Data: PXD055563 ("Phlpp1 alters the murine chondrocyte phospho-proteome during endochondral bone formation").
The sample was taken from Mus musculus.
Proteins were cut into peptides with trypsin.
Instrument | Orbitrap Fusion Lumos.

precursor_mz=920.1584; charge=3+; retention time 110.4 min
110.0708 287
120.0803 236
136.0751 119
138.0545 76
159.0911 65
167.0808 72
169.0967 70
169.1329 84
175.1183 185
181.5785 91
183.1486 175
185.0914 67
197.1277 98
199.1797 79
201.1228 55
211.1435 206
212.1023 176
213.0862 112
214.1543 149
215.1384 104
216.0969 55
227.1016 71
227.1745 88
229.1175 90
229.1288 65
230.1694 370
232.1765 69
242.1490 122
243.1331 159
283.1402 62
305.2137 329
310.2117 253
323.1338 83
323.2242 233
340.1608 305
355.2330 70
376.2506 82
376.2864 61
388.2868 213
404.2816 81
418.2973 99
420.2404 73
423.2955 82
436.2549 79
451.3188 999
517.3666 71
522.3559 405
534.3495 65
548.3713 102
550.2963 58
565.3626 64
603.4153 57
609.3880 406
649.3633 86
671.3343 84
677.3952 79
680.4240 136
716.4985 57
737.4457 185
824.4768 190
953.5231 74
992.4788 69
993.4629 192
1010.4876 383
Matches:
  QLIDSNPNQPLVILEMESGASAK(+304.21) (confidence 0.99)
PTMs: a TMTpro tag on K23
Formula: C113[13C]7H201N29[15N]2O40S
Theoretical neutral mass: 2757.4543 Da
Precursor mass error: -0.3 ppm
Protein match: Alanine--tRNA ligase, cytoplasmic (Aars1, Q8BGQ7)
Measured neutral mass: 2757.453 Da
Explained peaks:
451.3188 → y1
522.3559 → y2
609.3880 → y3
680.4240 → y4
737.4457 → y5
824.4768 → y6
953.5231 → y7
242.1490 → b2
355.2330 → b3
671.3343 → b6
1010.4876 → b9
992.4788 → b9-H2O
993.4629 → b9-NH3
214.1543 → a2
216.0969 → internal-SGA
310.2117 → internal-PLV
340.1608 → internal-PNQ
423.2955 → internal-PLVI
550.2963 → internal-PNQPL
649.3633 → internal-PNQPLV
305.2137 → cleaved tag